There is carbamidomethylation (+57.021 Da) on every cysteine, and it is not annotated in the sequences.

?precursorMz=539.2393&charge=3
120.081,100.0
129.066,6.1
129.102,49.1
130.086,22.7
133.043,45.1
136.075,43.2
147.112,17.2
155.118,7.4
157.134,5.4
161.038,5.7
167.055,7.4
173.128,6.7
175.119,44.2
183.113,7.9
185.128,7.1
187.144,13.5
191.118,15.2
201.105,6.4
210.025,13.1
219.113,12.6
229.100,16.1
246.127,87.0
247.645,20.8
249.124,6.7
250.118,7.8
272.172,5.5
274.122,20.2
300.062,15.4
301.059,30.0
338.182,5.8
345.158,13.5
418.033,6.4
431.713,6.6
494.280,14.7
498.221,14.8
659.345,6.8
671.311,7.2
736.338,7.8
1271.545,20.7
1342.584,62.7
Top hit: CLAFECPEN[Deamidated]YRR - speculative
Peak labels: 120.081 is imm(F), 133.043 is a_1, 136.075 is imm(Y), 157.134 is LA-CO internal, 175.119 is y_1, 185.128 is LA internal, 191.118 is AF-CO internal, 219.113 is AF internal, 246.127 is a_2, 247.645 is y_3++, 274.122 is b_2, 345.158 is b_3, 494.280 is y_3, 498.221 is y_7++, 1271.545 is y_9, 1342.584 is y_10

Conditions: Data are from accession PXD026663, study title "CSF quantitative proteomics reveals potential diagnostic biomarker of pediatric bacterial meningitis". The origin of the sample is Homo sapiens. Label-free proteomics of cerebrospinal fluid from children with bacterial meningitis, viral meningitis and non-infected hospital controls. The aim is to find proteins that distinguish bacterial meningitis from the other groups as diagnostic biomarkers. Proteins were subjected to digestion with trypsin. Run on Q Exactive. Fragment m/z values are singly charged equivalents where a charge could be assigned, and as recorded otherwise.